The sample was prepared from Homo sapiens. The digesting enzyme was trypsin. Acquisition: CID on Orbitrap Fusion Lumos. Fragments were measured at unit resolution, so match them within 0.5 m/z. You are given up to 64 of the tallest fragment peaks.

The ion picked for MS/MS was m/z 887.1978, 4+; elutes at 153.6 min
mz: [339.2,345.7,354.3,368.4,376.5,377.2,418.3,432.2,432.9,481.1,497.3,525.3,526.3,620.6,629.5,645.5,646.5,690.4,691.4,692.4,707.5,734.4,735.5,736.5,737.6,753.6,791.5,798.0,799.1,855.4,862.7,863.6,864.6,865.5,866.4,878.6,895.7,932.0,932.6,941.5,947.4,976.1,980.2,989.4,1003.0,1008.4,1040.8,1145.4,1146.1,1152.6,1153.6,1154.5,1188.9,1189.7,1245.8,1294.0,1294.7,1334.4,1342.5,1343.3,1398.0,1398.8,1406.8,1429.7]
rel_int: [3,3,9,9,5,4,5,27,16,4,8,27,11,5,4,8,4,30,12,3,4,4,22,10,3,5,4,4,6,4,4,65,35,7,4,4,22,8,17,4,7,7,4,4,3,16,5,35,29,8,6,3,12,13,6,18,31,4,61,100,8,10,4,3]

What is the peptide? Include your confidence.
[+229.1629]-TGHPLQPPLSPLELMEASEHGGC[+57.0215]STPGC[+57.0215]K[+229.1629]
Confidence: confident, 99%

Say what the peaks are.
345.7 [y4 2+], 368.4 [b5 2+], 376.5 [y1], 432.2 [b6 2+], 497.3 [a3], 525.3 [b3], 526.3 [b3 isotope], 629.5 [b10 2+], 645.5 [y10 2+], 690.4 [y4], 691.4 [y4 isotope], 735.5 [b5], 736.5 [b5 isotope], 753.6 [y12 2+], 791.5 [y5], 855.4 [b14 2+], 863.6 [b6], 864.6 [b6 isotope], 878.6 [y6], 932.6 [a7], 1145.4 [y19 2+], 1152.6 [y9], 1153.6 [y9 isotope], 1188.9 [y20 2+ or b20-H2O 2+], 1294.0 [y22 2+], 1342.5 [y23 2+]

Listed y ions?
y1, y4, y5, y6, y9, y10, y12, y19, y22 and y23.

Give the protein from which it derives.
Lethal(3)malignant brain tumor-like protein 3 (L3MBTL3, Q96JM7), residues 536 to 564.

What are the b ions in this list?
b3, b5, b6, b10 and b14.

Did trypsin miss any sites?
None present.